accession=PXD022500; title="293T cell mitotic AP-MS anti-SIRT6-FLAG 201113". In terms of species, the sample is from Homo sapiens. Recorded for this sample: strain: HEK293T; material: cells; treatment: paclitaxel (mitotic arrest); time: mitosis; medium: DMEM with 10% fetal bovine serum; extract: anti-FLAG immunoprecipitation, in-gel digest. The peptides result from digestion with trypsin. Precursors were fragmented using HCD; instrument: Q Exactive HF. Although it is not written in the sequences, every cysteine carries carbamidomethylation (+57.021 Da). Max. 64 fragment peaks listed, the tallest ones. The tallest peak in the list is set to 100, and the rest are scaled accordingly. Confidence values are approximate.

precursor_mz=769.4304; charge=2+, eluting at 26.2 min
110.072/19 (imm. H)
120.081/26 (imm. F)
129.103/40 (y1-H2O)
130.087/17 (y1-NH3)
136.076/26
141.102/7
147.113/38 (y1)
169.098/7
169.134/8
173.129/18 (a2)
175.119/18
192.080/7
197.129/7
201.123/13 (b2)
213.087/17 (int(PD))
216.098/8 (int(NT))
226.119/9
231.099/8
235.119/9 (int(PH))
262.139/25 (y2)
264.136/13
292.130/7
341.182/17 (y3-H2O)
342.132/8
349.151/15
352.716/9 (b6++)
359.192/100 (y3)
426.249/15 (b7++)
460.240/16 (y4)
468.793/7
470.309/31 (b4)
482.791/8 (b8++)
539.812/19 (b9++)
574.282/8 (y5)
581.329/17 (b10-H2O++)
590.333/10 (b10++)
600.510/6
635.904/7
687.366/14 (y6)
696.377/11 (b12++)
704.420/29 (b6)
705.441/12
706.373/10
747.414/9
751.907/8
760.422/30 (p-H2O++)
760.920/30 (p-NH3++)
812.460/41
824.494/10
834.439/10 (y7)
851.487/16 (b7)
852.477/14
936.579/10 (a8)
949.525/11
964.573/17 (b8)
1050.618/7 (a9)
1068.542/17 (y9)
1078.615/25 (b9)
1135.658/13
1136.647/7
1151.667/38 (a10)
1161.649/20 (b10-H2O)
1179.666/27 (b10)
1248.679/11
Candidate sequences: {"SLLRPHFLNTPDK": "99%"}
Modifications: none; Elemental formula: C70H112N20O19; Calculated mass: 1536.8413 Da; Mass error: +3.2 ppm; Bond coverage: 9 of 12; Protein match: Mediator of RNA polymerase II transcription subunit 16 (MED16, Q9Y2X0); Protein positions: 562-574; Protein's organism: Homo sapiens; Neutral mass: 1536.846 Da; Residues the ladder does not order: S1-L2, L3-R4, P5-H6